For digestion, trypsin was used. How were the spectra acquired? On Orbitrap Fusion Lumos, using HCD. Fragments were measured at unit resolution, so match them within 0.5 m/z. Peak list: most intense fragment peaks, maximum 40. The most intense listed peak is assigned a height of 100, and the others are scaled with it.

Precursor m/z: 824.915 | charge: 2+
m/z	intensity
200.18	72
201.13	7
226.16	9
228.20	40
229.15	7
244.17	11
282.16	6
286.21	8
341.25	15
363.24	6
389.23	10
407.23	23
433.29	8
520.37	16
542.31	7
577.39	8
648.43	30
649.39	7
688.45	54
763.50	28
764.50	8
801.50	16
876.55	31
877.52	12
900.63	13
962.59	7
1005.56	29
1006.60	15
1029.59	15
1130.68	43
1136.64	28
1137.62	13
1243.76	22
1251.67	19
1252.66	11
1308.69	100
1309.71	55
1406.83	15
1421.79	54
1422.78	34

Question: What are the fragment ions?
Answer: y3 (363.24), y5 (577.39), y6 (648.43), y7 (763.50), y8 (876.55), y9 (1005.56), y10 (1136.64), y11 (1251.67), y12 (1308.69), y13 (1421.79), b2 (228.20), b3 (341.25), y2-H2O (244.17), a2 (200.18), y6 isotope (649.39), y7 isotope (764.50), y8 isotope (877.52), y9 isotope (1006.60), y10 isotope (1137.62), y11 isotope (1252.66), y12 isotope (1309.71), y13 isotope (1422.78)

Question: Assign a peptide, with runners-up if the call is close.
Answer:
- NIIGDMELDATLTSR, probability 0.99

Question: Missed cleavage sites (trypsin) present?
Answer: No, none.

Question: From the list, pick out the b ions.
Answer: b2 and b3.